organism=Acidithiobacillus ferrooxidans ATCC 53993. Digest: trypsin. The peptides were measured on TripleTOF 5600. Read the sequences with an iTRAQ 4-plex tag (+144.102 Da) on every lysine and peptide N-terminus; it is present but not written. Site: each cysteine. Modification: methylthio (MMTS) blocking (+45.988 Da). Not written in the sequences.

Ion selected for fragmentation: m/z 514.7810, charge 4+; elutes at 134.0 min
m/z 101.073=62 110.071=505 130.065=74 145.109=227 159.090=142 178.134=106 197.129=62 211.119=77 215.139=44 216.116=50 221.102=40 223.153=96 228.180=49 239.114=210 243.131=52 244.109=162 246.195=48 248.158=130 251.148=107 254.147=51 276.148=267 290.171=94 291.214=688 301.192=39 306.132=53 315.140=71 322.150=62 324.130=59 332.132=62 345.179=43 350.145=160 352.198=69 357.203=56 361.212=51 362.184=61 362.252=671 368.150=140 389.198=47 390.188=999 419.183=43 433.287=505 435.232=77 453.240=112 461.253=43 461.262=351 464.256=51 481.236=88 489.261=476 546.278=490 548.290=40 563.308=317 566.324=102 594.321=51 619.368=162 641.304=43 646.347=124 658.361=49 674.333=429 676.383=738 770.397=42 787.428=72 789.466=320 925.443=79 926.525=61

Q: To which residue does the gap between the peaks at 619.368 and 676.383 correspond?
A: Gap: 57.015 | Match: glycine (G) | Residue mass: 57.021

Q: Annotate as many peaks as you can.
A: {"y1 +K": 291.214, "y2 +A": 362.252, "y3 +A": 433.287, "y4 +W": 619.368, "y5 +G": 676.383, "y6 +L": 789.466, "y7 +H": 926.525, "y15(3+)": 594.321, "b1 +M": 276.148, "b2 +N": 390.188, "b3 +V": 489.261, "b4 +G": 546.278, "b5 +Q": 674.333, "b6 +I": 787.428, "b6-17": 770.397, "a1": 248.158, "a3": 461.262, "a5": 646.347, "internal-TH-28": 211.119, "internal-LE-28": 215.139, "internal-TH-18": 221.102, "internal-HL-28": 223.153, "internal-TH": 239.114, "internal-LE": 243.131, "internal-HL": 251.148, "internal-THL": 352.198, "internal-LETH": 481.236, "imm H": 110.071, "imm W": 159.090, "cleaved tag": 145.109}

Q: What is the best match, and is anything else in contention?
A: {"MNVGQILETHLGWAAK": 0.99}

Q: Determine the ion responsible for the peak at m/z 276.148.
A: Ion b1 is the peak at m/z 276.148: the first residue (M), charge 1+.

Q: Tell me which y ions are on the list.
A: y1, y2, y3, y4, y5, y6, y7 and y15.

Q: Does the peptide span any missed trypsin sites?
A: None were missed.